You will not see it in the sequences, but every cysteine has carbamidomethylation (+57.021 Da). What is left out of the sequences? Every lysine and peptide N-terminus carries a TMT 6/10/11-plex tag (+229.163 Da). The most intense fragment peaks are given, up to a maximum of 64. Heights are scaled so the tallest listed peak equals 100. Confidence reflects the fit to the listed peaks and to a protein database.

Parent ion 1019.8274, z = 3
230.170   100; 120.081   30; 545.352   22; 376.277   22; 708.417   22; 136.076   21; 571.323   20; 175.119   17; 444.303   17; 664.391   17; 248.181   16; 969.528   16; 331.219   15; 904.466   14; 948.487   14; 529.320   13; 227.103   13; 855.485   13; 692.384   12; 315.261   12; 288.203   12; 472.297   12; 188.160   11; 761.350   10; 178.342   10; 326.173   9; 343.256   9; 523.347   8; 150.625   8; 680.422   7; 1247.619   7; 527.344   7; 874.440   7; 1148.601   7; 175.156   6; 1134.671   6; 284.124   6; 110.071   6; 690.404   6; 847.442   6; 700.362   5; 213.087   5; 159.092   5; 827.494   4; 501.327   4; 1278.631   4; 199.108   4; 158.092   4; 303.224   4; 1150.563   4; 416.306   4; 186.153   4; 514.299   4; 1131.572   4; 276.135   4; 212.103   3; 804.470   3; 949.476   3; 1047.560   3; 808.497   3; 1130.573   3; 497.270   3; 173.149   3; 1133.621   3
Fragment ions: 120.081 (F immonium); 136.076 (Y immonium); 158.092 (y1-17); 175.119 (y1); 199.108 (internal PE-28); 227.103 (internal PE); 230.170 (tag ion); 276.135 (internal FQ); 284.124 (internal EGP); 288.203 (y2); 303.224 (a1); 331.219 (b1); 416.306 (a2); 444.303 (b2); 497.270 (y4-17); 514.299 (y4); 527.344 (b3-18); 545.352 (b3); 571.323 (y5); 680.422 (a4); 690.404 (b4-18); 700.362 (y6); 708.417 (b4); 827.494 (a5); 847.442 (y7); 855.485 (b5); 948.487 (y8); 969.528 (b6); 1047.560 (y9); 1131.572 (y10-17); 1148.601 (y10); 1247.619 (b8)
Top candidate: TLTYFNYDQSGDFQTVTFEGPEIR, high
Molecular formula: C136[13C]4H202N31[15N]O45
Theoretical neutral mass: 3056.4606 Da
Precursor mass error: -0.1 ppm
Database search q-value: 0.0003
Protein: Collagen alpha-1(XIV) chain (COL14A1, Q05707)

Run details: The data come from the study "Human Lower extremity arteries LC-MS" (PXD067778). The sample originates from Homo sapiens. Sample details: material: lower extremity artery. Proteins were proteolysed with trypsin. The instrument was TripleTOF 5600, and the fragmentation method was HCD.